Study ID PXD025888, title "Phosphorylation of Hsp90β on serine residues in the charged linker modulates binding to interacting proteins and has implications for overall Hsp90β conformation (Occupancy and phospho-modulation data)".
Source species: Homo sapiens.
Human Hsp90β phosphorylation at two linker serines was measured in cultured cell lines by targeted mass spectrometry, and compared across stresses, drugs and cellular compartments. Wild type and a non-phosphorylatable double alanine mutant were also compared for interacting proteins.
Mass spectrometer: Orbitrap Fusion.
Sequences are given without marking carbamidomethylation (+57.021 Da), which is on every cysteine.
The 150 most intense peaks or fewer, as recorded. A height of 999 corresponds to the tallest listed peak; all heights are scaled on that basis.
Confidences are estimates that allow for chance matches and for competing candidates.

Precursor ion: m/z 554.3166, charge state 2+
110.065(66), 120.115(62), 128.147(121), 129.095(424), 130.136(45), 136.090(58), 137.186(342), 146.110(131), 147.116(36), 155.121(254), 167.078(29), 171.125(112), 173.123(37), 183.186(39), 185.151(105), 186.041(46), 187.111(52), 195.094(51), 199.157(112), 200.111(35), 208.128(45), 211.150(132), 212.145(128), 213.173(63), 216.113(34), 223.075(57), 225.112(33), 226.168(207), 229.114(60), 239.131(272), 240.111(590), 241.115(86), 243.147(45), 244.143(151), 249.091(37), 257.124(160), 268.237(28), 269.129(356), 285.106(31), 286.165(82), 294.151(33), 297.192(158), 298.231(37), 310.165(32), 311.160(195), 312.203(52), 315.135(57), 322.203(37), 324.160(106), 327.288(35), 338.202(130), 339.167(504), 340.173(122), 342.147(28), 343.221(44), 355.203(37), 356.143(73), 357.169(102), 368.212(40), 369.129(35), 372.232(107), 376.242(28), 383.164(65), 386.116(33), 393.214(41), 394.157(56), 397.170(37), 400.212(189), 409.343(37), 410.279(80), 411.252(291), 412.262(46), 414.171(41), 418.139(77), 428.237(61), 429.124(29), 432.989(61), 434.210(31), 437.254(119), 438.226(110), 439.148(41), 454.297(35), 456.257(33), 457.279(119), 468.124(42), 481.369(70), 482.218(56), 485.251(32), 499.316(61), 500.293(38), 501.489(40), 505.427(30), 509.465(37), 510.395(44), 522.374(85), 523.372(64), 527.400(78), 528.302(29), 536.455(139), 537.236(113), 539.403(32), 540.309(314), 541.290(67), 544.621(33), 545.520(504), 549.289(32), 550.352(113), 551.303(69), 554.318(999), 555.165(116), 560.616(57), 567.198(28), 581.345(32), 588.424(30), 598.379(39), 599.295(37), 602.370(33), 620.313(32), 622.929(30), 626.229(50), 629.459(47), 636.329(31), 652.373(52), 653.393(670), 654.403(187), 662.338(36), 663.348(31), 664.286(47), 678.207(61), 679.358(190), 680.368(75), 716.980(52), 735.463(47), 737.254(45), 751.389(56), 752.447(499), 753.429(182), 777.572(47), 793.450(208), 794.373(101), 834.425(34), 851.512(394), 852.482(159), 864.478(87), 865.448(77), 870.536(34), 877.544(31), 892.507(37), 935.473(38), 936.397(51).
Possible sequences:
* QQVVLENAAK[+8.0142] [99%]
Precursor error: +1.0 ppm | Intensity explained: 39% | Source protein: Exosome complex component 10 (EXOSC10, Q01780) | Species: Homo sapiens | Observed mass: 1106.619 Da
Matched peaks:
| m/z | ion |
|---|---|
| 554.318 | p^2 |
| 653.393 | y6 |
| 339.167 | b3-NH3 |
| 752.447 | y7 |
| 851.512 | y8 |
| 540.309 | y5 |
| 411.252 | y4 |
| 155.121 | y1 |
| 793.450 | b7-H2O |
| 226.168 | y2 |
| 679.358 | b6-H2O |
| 654.403 | y6 isotope |
| 257.124 | b2 |
| 297.192 | y3 |
| 340.173 | b3-NH3 isotope |
| 437.254 | b4-H2O |
| 550.352 | b5-H2O |
| 438.226 | b4-NH3 |
| 794.373 | b7-NH3 |
| 864.478 | b8-H2O |
| 865.448 | b8-NH3 |
| 680.368 | b6-H2O isotope |
| 551.303 | b5-NH3 |
| 315.135 | internal ENA |
| 412.262 | y4 isotope |
| 368.212 | y7-NH3^2 |
| 935.473 | b9-H2O |
| 636.329 | y6-NH3 |